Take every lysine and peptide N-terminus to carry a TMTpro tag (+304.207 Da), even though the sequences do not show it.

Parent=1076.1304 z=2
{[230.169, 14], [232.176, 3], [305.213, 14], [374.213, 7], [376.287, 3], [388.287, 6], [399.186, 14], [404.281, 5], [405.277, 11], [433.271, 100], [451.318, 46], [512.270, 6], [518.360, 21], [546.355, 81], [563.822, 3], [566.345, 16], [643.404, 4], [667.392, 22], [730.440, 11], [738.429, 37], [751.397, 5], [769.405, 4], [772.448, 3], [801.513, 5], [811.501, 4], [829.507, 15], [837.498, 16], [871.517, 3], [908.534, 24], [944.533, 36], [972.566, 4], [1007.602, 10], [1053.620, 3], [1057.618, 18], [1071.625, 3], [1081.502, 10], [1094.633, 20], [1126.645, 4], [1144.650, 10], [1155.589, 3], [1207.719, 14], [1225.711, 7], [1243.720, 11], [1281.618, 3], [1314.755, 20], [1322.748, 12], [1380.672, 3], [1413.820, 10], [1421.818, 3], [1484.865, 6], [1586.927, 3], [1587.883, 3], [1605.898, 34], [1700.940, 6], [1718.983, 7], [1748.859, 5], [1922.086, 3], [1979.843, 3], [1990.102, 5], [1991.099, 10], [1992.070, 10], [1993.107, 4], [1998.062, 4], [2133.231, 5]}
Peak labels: 305.213 -> whole tag | 399.186 -> internal PSVD | 405.277 -> a1 | 433.271 -> b1 | 451.318 -> y1 | 512.270 -> internal PSVDI | 518.360 -> a2 | 546.355 -> b2 | 566.345 -> y2 | 643.404 -> b3 | 667.392 -> y3 | 730.440 -> b4 | 738.429 -> y4 | 801.513 -> a5 | 811.501 -> b5-H2O | 829.507 -> b5 | 837.498 -> y5 | 908.534 -> y6 | 944.533 -> b6 | 1007.602 -> y7 | 1057.618 -> b7 | 1094.633 -> y8 | 1126.645 -> b8-H2O | 1144.650 -> b8 | 1207.719 -> y9 | 1225.711 -> b9-H2O | 1243.720 -> b9 | 1314.755 -> b10 | 1322.748 -> y10 | 1413.820 -> b11 | 1421.818 -> y11 | 1484.865 -> b12 | 1587.883 -> y13-H2O | 1605.898 -> y13 | 1700.940 -> b14 | 1718.983 -> y14
Leading candidate: QLPSVDISVAVATDK (0.99)
PTMs: only the fixed ones; Monoisotopic mass: 2150.2444 Da; Bonds covered: 14 of 14; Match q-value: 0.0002; Source protein: Pyruvate dehydrogenase protein X component, mitochondrial (Pdhx, Q8BKZ9); Observed mass: 2150.246 Da; Order not fixed by the main ion series: none

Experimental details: The sample was taken from Mus musculus. Proteins were proteolysed with trypsin. Tandem mass spectra were obtained on Orbitrap Fusion Lumos.